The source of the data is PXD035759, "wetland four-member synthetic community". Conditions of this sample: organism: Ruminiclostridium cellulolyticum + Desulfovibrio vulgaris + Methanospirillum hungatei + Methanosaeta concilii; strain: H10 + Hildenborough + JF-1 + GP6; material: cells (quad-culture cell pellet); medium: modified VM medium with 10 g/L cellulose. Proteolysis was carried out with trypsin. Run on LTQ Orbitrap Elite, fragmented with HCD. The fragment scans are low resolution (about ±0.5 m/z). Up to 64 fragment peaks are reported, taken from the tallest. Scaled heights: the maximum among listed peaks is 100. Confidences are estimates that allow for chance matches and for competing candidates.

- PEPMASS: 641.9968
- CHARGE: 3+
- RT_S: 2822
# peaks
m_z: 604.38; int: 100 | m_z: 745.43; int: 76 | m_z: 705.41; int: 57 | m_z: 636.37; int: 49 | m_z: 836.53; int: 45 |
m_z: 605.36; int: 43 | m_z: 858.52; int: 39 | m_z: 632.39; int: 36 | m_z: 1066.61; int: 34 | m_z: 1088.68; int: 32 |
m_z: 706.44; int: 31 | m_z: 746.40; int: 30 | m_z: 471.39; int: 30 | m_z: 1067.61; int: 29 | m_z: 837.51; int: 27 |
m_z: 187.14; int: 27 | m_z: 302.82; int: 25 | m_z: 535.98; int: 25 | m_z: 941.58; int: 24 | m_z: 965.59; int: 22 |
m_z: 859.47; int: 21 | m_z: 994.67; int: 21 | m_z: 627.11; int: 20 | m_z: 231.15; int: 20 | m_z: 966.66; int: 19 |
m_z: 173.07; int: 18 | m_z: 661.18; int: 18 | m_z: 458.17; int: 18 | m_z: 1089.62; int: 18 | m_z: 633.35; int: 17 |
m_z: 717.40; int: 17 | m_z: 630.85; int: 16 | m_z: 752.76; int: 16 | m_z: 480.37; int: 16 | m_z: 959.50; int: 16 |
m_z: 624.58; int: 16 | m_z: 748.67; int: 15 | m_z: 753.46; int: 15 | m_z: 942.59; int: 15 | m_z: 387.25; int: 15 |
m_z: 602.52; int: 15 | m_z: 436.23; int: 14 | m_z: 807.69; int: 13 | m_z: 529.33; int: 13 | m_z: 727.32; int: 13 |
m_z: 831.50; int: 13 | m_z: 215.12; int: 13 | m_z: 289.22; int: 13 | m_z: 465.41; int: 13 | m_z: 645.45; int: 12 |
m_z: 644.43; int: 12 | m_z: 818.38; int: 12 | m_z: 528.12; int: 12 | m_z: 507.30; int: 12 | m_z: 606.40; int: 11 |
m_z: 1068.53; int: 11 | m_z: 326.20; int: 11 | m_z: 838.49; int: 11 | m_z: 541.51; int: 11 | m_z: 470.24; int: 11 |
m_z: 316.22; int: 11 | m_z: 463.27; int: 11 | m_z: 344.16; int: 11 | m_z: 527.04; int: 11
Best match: KDTTGEILTEMTPAFAAK
Confidence in the match: 99%
Could also be: none found
Modified residues: none
Molecular formula: C84H138N20O29S
Theoretical neutral mass: 1922.9659 Da
Precursor error: +1.4 ppm
Bond coverage: 10 of 17
Source protein: Magnesium transporter MgtE intracellular domain-containing protein (Ccel_2046, B8I3P9)
Residues: 252-269
Organism: Ruminiclostridium cellulolyticum
Precursor neutral mass: 1922.969 Da
Order taken from the database: K1-E6, A16-K18
What each peak is: y6 604.38, b7 745.43, y7 705.41, precursor-H2O^3 636.37, y8 836.53, y6 iso1 605.36, b8 858.52, b6 632.39, y10 1066.61, b10 1088.68, y7 iso1 706.44, b7 iso1 746.40, b9-H2O^2 471.39, y10 iso1 1067.61, y8 iso1 837.51, y6^2 302.82, b10-H2O^2 535.98, b9-H2O 941.58, y9 965.59, b8 iso1 859.47, b12^2 661.18, b10 iso1 1089.62, b6 iso1 633.35, b9^2 480.37, b9 959.50, b9-H2O iso1 942.59, y4 436.23, y3 289.22, y5 507.30